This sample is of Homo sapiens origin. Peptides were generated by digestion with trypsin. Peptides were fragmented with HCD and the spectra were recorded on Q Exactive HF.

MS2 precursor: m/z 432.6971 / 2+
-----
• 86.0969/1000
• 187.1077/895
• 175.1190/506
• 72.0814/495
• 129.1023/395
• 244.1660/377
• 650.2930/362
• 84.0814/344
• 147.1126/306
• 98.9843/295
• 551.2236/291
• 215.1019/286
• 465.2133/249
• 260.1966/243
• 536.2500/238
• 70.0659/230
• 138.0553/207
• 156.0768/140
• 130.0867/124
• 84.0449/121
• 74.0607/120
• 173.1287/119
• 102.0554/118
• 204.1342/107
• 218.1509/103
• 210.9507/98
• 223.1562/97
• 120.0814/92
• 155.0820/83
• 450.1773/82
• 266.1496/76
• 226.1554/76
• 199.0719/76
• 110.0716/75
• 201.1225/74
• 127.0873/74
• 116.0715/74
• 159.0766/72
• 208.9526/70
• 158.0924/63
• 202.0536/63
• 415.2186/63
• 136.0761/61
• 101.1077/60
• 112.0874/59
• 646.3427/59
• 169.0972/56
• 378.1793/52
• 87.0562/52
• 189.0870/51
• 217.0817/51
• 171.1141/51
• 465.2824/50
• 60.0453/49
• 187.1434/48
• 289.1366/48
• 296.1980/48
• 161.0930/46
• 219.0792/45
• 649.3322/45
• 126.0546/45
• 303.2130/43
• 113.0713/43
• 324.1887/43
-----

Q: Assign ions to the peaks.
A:
72.0814	immonium V
74.0607	immonium T
112.0874	immonium R-NH3
158.0924	y1-NH3
175.1190	y1
187.1077	a2
215.1019	b2
415.2186	b4
450.1773	y3
551.2236	y4
650.2930	y5

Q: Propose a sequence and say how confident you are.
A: DVVTC(cam)DR - 95%